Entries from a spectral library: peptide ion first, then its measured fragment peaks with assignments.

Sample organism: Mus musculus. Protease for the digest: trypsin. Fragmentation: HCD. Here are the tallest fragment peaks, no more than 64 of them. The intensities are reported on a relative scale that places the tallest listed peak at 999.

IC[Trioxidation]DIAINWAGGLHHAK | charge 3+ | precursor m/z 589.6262
147.113 ... 90 y1
157.134 ... 148 internal-IA-CO
159.092 ... 192 immonium W
166.086 ... 164
185.128 ... 118 internal-IA
201.123 ... 239 y2-NH3
217.082 ... 88
218.150 ... 120 y2
228.134 ... 106 internal-IN
229.119 ... 67 internal-DI
247.111 ... 101
265.085 ... 164 b2
273.134 ... 183 internal-NW-CO
298.140 ... 76
299.171 ... 176 internal-AIN
300.155 ... 87 internal-DIA
301.129 ... 126 internal-NW
352.117 ... 124 a3
355.209 ... 208 y3
360.199 ... 129 y7 2+
372.166 ... 72 internal-NWA
380.112 ... 999 b3
395.720 ... 118 y8 2+
451.149 ... 510 internal-C[Trioxidation]DIA
465.201 ... 778 a4
475.740 ... 56
480.247 ... 59 y9-NH3 2+
485.251 ... 74 internal-AINW
488.759 ... 177 y9 2+
492.268 ... 141 y4
493.196 ... 155 b4
536.240 ... 64 a5
537.272 ... 80 y10-NH3 2+
545.781 ... 480 y10 2+
560.260 ... 176
564.233 ... 259 b5
573.289 ... 99
593.813 ... 59 y11-NH3 2+
602.323 ... 419 y11 2+
607.805 ... 72
628.836 ... 57
629.330 ... 115 y12-NH3 2+
637.841 ... 729 y12 2+
662.377 ... 95 y6
675.345 ... 59
694.384 ... 122 y13 2+
719.394 ... 871 y7
751.897 ... 119 y14 2+
752.397 ... 151 y14 2+ 13C
790.432 ... 777 y8
804.389 ... 91
805.481 ... 65
827.392 ... 90 y15 2+
827.894 ... 140 y15 2+ 13C
934.523 ... 65
935.422 ... 74
965.436 ... 57
976.511 ... 364 y9
1022.460 ... 84
1057.538 ... 55
1090.553 ... 485 y10
1119.511 ... 165
1203.638 ... 62 y11
1277.584 ... 74
ID confidence: 0.90

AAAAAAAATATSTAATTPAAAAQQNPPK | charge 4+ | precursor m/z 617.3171
171.113 ... 189 y3 2+
173.129 ... 112
201.124 ... 198
207.297 ... 422
207.309 ... 230
214.119 ... 586 b3
226.119 ... 105
228.135 ... 112 y4 2+
240.134 ... 285 internal-PAA
242.114 ... 127
244.166 ... 228 y2
257.160 ... 195 a4
285.155 ... 632 b4
287.063 ... 257
297.156 ... 113
303.304 ... 218
311.170 ... 310 internal-PAAA
327.167 ... 108
328.198 ... 118 a5
341.219 ... 908 y3
356.193 ... 573 b5
369.225 ... 197
382.208 ... 172 internal-PAAAA
427.231 ... 414 b6
438.271 ... 208
455.261 ... 125 y4
460.254 ... 128
495.790 ... 296
498.267 ... 284 b7
510.267 ... 162 internal-PAAAAQ
546.793 ... 615 y11 2+
569.305 ... 154 b8
581.316 ... 280
583.319 ... 198 y5
595.811 ... 482
599.310 ... 110
608.329 ... 107
652.342 ... 149 b9-H2O
694.355 ... 154 y6-NH3
711.380 ... 291 y6
723.380 ... 127 b10-H2O
743.394 ... 220
749.467 ... 417
752.367 ... 172
763.395 ... 155
782.415 ... 470 y7
795.403 ... 197
805.452 ... 114
834.431 ... 195
837.450 ... 139
853.453 ... 440 y8
874.330 ... 160
924.492 ... 403 y9
933.509 ... 127
947.489 ... 296
949.460 ... 346
988.375 ... 150
990.576 ... 124
995.525 ... 188 y10
1062.536 ... 172
1064.576 ... 116
1092.580 ... 999 y11
1096.482 ... 333
1193.632 ... 142 y12
ID confidence: 0.99